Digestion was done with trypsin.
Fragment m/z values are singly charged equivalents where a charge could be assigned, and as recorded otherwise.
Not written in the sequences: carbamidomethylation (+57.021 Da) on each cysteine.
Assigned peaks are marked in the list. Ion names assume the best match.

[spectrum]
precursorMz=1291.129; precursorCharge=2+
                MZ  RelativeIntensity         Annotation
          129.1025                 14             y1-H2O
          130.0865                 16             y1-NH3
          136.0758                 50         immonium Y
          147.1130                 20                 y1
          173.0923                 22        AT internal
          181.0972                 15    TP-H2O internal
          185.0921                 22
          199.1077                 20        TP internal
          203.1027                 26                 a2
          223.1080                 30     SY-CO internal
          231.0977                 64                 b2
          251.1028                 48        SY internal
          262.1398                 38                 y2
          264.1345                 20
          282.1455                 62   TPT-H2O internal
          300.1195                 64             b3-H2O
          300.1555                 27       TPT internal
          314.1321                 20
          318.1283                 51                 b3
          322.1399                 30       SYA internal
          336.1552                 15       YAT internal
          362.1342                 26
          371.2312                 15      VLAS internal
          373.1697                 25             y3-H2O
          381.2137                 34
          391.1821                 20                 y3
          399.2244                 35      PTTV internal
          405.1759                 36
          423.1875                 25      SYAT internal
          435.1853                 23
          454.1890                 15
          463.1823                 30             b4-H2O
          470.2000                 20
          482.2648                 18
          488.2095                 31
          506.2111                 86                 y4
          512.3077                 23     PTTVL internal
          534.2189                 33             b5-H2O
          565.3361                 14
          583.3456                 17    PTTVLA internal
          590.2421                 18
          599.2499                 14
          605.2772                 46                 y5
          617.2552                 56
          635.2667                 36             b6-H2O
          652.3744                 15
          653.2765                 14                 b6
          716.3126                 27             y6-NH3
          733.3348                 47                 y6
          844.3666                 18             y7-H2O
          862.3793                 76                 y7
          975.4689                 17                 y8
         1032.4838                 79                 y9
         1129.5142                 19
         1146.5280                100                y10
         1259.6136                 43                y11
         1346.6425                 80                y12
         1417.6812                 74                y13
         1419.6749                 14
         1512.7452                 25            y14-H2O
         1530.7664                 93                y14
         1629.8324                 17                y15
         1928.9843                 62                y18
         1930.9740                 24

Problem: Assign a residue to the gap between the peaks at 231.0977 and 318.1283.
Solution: The two peaks differ by 87.0306; this matches serine (S), residue mass 87.0320.

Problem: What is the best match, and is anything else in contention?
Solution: TESYATPTTVLASINGIEQVDEDK, very high, 99%

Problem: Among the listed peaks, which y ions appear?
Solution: y1, y2, y3, y4, y5, y6, y7, y8, y9, y10, y11, y12, y13, y14, y15 and y18.